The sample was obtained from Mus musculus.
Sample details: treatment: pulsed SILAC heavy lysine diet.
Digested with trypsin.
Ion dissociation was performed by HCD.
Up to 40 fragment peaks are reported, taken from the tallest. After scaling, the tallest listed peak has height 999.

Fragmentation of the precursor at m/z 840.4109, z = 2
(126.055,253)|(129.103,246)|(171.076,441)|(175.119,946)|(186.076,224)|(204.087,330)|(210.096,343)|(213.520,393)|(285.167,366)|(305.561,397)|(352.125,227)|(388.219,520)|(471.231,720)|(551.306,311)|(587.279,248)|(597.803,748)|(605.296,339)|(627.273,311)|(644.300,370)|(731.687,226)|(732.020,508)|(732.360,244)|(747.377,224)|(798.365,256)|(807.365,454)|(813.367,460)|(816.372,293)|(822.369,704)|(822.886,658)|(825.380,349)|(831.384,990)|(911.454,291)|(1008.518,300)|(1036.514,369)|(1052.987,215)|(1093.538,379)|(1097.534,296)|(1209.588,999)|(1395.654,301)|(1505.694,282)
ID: GARGEP(+15.99)GGAGPIGP(+15.99)P(+15.99)GER
ID confidence: doubtful
Other possibilities: none
Fragment annotation:
- y(1), 175.119
- y(5), 587.279
- y(6), 644.300
- y(9), 911.454
- y(13), 1209.588
- y(13)^2+, 605.296
- y(15), 1395.654
- b(3), 285.167
- b(5), 471.231
- b(12), 1036.514
- b(13), 1093.538
- b(17), 1505.694
- y(6)-NH3, 627.273
- a(12), 1008.518